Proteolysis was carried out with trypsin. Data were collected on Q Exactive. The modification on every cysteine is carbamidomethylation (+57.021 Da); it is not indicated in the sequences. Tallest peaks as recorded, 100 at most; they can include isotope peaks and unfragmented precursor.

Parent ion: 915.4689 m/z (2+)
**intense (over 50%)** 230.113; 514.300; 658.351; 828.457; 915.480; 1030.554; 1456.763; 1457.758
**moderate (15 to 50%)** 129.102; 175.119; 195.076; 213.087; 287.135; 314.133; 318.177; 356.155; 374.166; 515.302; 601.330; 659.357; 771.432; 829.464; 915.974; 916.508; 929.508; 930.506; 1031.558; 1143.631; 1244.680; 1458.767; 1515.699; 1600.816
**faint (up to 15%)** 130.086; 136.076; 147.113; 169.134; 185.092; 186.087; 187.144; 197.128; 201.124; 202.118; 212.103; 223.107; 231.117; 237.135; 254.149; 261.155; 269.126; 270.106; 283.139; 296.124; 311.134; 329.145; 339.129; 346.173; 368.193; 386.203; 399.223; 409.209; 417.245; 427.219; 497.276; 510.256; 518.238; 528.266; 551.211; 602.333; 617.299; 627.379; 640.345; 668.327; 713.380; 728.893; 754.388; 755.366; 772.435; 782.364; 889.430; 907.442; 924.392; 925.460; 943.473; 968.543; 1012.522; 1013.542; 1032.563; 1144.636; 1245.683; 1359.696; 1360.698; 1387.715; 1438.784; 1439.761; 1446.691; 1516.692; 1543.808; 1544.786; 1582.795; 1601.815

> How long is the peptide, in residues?
Number of residues: 19.

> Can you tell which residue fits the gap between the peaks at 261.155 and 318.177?
Difference 57.022, in line with glycine (G) (residue mass 57.021).

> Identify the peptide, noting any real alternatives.
TQGSPDTLTTGIGSPVGNK (prob. 99%)

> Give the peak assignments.
| m/z | ion |
|---|---|
| 147.113 | y1 |
| 261.155 | y2 |
| 318.177 | y3 |
| 417.245 | y4 |
| 514.300 | y5 |
| 601.330 | y6 |
| 658.351 | y7 |
| 771.432 | y8 |
| 828.457 | y9 |
| 929.508 | y10 |
| 1030.554 | y11 |
| 1143.631 | y12 |
| 1244.680 | y13 |
| 1359.696 | y14 |
| 1456.763 | y15 |
| 728.893 | y15++ |
| 1543.808 | y16 |
| 1600.816 | y17 |
| 230.113 | b2 |
| 287.135 | b3 |
| 374.166 | b4 |
| 129.102 | y1-H2O |
| 130.086 | y1-NH3 |
| 497.276 | y5-NH3 |
| 640.345 | y7-H2O |
| 1582.795 | y17-H2O |
| 212.103 | b2-H2O |
| 213.087 | b2-NH3 |
| 269.126 | b3-H2O |
| 270.106 | b3-NH3 |
| 356.155 | b4-H2O |
| 782.364 | b8-H2O |
| 202.118 | a2 |
| 346.173 | a4 |
| 169.134 | int(PV-CO) |
| 185.092 | int(SP) |
| 186.087 | int(QG) |
| 197.128 | int(PV) |
| 254.149 | int(PVG) |
| 296.124 | int(PDT-H2O) |
| 314.133 | int(PDT) |
| 368.193 | int(PVGN) |
| 427.219 | int(PDTL) |
| 528.266 | int(PDTLT) |
| 231.117 | b2 M+1 |
| 515.302 | y5 M+1 |
| 602.333 | y6 M+1 |
| 659.357 | y7 M+1 |
| 772.435 | y8 M+1 |
| 829.464 | y9 M+1 |
| 930.506 | y10 M+1 |
| 1031.558 | y11 M+1 |
| 1032.563 | y11 M+2 |
| 1144.636 | y12 M+1 |
| 1245.683 | y13 M+1 |
| 1360.698 | y14 M+1 |
| 1457.758 | y15 M+1 |
| 1458.767 | y15 M+2 |
| 1601.815 | y17 M+1 |

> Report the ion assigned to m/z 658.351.
The identity of the m/z 658.351 peak is y7: the last 7 residues (GSPVGNK), charge 1+.

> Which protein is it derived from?
Catalase (DPMN_042143, A0A9D4HWP6), residues 17 to 35.

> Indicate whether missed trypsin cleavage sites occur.
No.

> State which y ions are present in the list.
y1, y2, y3, y4, y5, y6, y7, y8, y9, y10, y11, y12, y13, y14, y15, y16 and y17.